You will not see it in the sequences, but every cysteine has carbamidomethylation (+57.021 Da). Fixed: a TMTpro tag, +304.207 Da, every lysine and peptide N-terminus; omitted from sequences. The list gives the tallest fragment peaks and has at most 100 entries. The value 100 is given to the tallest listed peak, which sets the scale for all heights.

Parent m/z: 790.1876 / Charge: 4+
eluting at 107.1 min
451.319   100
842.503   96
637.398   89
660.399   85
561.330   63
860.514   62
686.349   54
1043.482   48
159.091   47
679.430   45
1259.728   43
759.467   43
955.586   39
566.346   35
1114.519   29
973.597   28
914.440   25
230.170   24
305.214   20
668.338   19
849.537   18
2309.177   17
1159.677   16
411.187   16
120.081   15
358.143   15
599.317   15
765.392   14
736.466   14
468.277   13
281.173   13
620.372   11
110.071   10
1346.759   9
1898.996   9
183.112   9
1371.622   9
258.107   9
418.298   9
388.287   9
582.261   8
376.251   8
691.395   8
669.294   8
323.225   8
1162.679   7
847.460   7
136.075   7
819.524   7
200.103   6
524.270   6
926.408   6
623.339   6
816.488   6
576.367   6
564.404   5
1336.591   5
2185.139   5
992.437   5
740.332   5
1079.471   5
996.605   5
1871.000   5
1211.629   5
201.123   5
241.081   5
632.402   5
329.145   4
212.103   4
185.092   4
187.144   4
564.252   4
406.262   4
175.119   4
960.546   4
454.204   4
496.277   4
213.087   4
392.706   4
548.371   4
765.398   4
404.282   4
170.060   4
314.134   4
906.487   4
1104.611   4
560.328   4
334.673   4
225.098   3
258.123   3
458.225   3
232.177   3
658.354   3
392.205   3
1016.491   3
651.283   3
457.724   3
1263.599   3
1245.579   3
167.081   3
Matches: {"AGQVVTIWASGAGATHSPPTDLVWK": "high"}
Elemental formula: C132[13C]14H227N33[15N]4O40; Monoisotopic mass: 3156.7217 Da; Explained intensity: 59%; Backbone bonds with an ion: 14 of 24; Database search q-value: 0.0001; Organism: Mus musculus; Observed mass: 3156.721 Da; Order not fixed by the main ion series: G2-Q3, A9-H16, P19-D21
Peak annotations:
451.319: y1+
637.398: y2+
736.466: y3+
1162.679: y7+
1259.728: y8+
1346.759: y9+
2185.139: y18+
376.251: b1+
561.330: b3+
660.399: b4+
759.467: b5+
860.514: b6+
973.597: b7+
1159.677: b8+
906.487: b16++
1898.996: b17+
2309.177: b21+
1211.629: b22++
620.372: y2-NH3+
842.503: b6-H2O+
955.586: b7-H2O+
632.402: a4+
1871.000: a17+
167.081: SP-H2O internal
183.112: VT-H2O internal
185.092: SP internal
200.103: AGA internal
201.123: VT internal
225.098: HS internal
258.123: WA internal
314.134: PTD internal
411.187: PPTD internal
524.270: PPTDL internal
623.339: PPTDLV internal
110.071: Imm-H
159.091: Imm-W
305.214: cleaved tag
Likely co-fragmented peptide: YMSPMEAQEFGILDK (3+, m/z 789.75): y2+ 566.346, b2+ 599.317, y3+ 679.430, b3+ 686.349, y5+ 849.537, b5+ 914.440, y6+ 996.605, b6+ 1043.482, b7+ 1114.519, b9+ 1371.622

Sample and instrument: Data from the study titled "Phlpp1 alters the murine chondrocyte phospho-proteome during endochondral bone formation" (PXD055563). The sample is from Mus musculus. The sample: material: chondrocytes; extract: total protein (unenriched); fraction: 04. Cleaved with trypsin. The spectra were recorded on Orbitrap Fusion Lumos.